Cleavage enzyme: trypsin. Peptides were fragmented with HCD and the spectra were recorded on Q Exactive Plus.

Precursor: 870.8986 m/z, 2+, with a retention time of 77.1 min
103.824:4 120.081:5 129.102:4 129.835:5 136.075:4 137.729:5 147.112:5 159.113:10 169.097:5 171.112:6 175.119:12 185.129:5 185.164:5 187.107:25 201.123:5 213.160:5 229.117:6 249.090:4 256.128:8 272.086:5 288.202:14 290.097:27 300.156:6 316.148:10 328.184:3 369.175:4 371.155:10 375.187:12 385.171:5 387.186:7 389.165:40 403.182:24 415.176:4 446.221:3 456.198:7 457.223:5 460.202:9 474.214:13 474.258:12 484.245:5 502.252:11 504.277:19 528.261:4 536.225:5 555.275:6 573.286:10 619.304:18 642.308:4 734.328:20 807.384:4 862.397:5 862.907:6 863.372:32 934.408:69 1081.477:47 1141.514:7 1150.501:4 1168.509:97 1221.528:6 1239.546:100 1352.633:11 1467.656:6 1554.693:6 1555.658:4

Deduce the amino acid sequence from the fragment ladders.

A precursor at m/z 870.8986 with charge 2+ means a neutral mass of 1739.783 Da.

y series read C-terminus first; origin at water plus a proton (19.018):
y1 175.119: +156.101 = R
y2 288.202: +113.083 = L/I
y4 504.277: +216.075 = perhaps D + T, or E + S (order unknown)
y5 619.304: +115.027 = D
y6 734.328: +115.024 = D
y7 863.372: +129.044 = E
y8 934.408: +71.036 = A
y9 1081.477: +147.069 = F
y10 1168.509: +87.032 = S
y11 1239.546: +71.037 = A
y12 1352.633: +113.087 = L/I
y13 1467.656: +115.023 = D
y14 1554.693: +87.037 = S
Remainder from the last y ion to MH+: 186.10 = perhaps W, or S + V (order unknown)

b series from the N-terminal end, starting value H+ (1.007):
b2 187.107: +186.100 = perhaps S + V (order unknown)
b4 389.165: +202.058 = perhaps A + M, or D + S (order unknown)
b5 502.252: +113.087 = L/I
b6 573.286: +71.034 = A
b8 807.384: +234.098 = perhaps A + Y, or F + S, or H + P (order unknown)

Putting the steps together: <gap 186.100>SDLASFAEDD<gap 216.075>LR. This is not a full sequence. Read L as L or I.

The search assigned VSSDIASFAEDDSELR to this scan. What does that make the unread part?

VS weighs 186.100, for the gap of 186.100.
SE weighs 216.075, for the gap of 216.075.
Peptide mass: 1739.785 Da (calculated).

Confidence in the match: very high
Fragment ions: 1239.546 is y11; 1168.509 is y10; 934.408 is y8; 1081.477 is y9; 389.165 is b4; 863.372 is y7; 290.097 is int SSD; 187.107 is b2; 403.182 is int SSDI; 734.328 is y6; 504.277 is y4; 619.304 is y5; 288.202 is y2; 175.119 is y1; 474.258 is a5; 502.252 is b5; 1352.633 is y12; 316.148 is int SDI; 371.155 is b4-H2O; 573.286 is b6; 159.113 is a2; 256.128 is b3-H2O; 387.186 is int SDIA; 555.275 is b6-H2O; 300.156 is int DIA; 229.117 is int DI; 1221.528 is y11-H2O; 1467.656 is y13; 1554.693 is y14; 120.081 is immonium F; 272.086 is int SSD-H2O; 201.123 is int DI-CO; 169.097 is b2-H2O; 185.129 is int IA; 642.308 is b7-H2O; 1150.501 is y10-H2O; 807.384 is b8